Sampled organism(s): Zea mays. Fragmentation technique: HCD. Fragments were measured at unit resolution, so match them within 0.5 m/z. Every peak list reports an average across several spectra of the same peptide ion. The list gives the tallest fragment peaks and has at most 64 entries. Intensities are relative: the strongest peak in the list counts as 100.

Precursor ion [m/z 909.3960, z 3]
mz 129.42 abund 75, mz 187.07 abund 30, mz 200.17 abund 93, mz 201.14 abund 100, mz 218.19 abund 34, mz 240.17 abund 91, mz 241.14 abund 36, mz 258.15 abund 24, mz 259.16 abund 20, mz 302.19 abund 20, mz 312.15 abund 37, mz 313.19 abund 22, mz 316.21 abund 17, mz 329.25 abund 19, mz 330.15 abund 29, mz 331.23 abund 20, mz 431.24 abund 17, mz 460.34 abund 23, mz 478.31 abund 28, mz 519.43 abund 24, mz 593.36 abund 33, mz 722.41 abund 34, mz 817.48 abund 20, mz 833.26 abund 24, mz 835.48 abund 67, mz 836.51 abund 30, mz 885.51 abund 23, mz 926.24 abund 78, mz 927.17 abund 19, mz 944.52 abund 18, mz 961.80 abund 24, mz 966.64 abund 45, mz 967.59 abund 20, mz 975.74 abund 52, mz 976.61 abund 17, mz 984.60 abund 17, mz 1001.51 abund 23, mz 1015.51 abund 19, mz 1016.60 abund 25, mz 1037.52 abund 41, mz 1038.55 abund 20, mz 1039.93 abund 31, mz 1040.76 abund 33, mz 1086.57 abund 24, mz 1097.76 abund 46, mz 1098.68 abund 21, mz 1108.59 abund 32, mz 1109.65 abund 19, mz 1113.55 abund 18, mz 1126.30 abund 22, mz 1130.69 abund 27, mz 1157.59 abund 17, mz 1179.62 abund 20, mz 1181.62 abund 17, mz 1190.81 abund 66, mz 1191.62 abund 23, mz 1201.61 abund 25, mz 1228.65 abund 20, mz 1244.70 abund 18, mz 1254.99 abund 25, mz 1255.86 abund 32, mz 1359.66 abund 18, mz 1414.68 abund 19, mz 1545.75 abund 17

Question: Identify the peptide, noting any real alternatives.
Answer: SDKFDELMAAAAEERGEVEDGEEQA
Match confidence: 99%

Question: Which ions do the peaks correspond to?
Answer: 200.17: y(2)-H2O | 201.14: y(2)-NH3 | 218.19: y(2) | 329.25: y(3)-H2O | 460.34: b(4)-H2O | 478.31: b(4) | 519.43: b(9)²⁺ | 593.36: b(5) | 722.41: b(6) | 817.48: b(7)-H2O | 833.26: b(15)²⁺ | 835.48: b(7) | 836.51: b(7) 13C | 926.24: b(17)²⁺ | 966.64: b(8) or b(18)-H2O²⁺ | 975.74: b(18)²⁺ | 1037.52: b(9) | 1038.55: b(9) 13C | 1039.93: b(19)²⁺ | 1097.76: b(20)²⁺ | 1108.59: b(10) | 1109.65: b(10) 13C | 1126.30: b(21)²⁺ | 1179.62: b(11) | 1181.62: b(22)-H2O²⁺ | 1190.81: b(22)²⁺ | 1201.61: y(11)-NH3 | 1254.99: b(23)²⁺